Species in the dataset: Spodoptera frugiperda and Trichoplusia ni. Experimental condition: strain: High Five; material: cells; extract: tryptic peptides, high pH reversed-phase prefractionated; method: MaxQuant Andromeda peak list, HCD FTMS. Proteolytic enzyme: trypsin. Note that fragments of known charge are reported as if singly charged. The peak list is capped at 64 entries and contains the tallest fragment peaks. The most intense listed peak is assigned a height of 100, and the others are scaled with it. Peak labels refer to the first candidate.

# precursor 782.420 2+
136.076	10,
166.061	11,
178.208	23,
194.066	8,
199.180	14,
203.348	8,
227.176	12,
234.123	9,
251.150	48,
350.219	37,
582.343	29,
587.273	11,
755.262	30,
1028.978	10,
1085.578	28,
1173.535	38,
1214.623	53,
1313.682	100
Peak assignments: y5 = 582.343, y10 = 1085.578, y11 = 1214.623, y12 = 1313.682, b2 = 251.150, b3 = 350.219
Top hit: IHVETMASLPPNVR
Estimated probability: 0.90
Chemical formula: C68H114N20O20S | Calculated mass: 1562.8239 Da | Explained intensity: 62% | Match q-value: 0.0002 | Species: Trichoplusia ni | Neutral mass: 1562.825 Da | Order taken from the database: I1-H2, T5-L9, P10-R14